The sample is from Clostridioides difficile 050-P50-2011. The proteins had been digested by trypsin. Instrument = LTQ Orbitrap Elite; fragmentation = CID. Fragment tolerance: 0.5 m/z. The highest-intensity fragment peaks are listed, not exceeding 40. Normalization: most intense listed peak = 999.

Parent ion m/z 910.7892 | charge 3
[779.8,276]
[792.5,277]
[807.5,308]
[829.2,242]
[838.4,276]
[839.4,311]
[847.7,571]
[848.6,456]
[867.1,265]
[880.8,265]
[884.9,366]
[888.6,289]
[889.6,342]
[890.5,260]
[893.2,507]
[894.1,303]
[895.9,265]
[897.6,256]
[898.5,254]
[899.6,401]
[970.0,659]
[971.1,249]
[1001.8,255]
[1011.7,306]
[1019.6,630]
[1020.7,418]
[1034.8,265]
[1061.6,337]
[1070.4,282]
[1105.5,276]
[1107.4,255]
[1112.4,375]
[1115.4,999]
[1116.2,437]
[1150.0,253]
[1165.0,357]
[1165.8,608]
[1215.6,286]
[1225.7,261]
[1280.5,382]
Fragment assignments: y8+ 792.5, y10+ +IN 1019.6, y17++ 884.9, y21++ 1115.4, y22++ +V 1165.0, y23++ +T 1215.6, b20++ 1070.4, b21++ +A 1105.5, y9-H2O+ or b8-H2O+ 888.6, y10+ M+1 1020.7
Proposed sequence: TAETVYQIGDGM[Oxidation]KDSVINSIASSLSK, high, 90%
Elemental formula: C115H192N30O44S; Calculated mass: 2729.3429 Da; Precursor mass error: +1.0 ppm; Explained intensity: 29%; Cleavages seen: 8 of 25; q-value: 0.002; Measured neutral mass: 2729.346 Da; Order not shown by the fragments: T1-E3, Y6-G9, D10-V16, I17-N18, S19-I20, S22-K26